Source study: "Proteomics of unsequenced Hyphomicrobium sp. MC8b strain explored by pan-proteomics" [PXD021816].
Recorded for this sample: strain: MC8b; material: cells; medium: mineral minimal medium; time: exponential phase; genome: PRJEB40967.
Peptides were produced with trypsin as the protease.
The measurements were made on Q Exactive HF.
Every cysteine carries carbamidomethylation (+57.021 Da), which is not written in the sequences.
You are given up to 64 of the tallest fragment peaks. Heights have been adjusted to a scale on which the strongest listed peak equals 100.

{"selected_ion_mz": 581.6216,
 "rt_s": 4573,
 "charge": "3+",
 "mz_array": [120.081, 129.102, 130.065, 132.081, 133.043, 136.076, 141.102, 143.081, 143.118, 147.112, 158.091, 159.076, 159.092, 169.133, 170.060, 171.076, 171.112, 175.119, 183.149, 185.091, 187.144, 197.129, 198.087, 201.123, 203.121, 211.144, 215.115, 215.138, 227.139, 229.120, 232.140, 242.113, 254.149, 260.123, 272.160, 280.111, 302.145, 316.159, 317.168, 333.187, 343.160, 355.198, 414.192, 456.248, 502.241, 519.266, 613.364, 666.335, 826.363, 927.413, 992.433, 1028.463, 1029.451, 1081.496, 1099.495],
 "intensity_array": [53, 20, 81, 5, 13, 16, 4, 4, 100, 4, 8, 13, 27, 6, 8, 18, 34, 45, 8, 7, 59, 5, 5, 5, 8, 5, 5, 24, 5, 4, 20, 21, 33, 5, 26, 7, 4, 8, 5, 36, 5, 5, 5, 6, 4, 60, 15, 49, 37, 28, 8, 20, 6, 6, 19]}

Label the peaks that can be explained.
175.119 y1 +R | 232.140 y2 +G | 333.187 y3 +T | 519.266 y4 +W | 666.335 y5 +F | 826.363 y6 +C | 927.413 y7 +T | 1028.463 y8 +T | 1099.495 y9 +A | 171.112 b2 +GI | 272.160 b3 +T | 158.091 y1-NH3 | 215.115 y2-NH3 | 316.159 y3-NH3 | 502.241 y4-NH3 | 1081.496 y9-H2O | 254.149 b3-H2O | 143.118 a2 | 143.081 internal AA | 159.076 internal SA | 187.144 internal IT-CO | 197.129 internal IT-H2O | 215.138 internal IT | 242.113 internal TSA-H2O | 260.123 internal TSA | 120.081 immonium F | 133.043 immonium C(cam) | 159.092 immonium W

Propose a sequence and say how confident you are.
GITITSAATTCFWTGR
Estimated confidence: near certain, 99%

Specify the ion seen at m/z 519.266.
Peak m/z 519.266 -> y4: the last 4 residues (WTGR), charge 1+.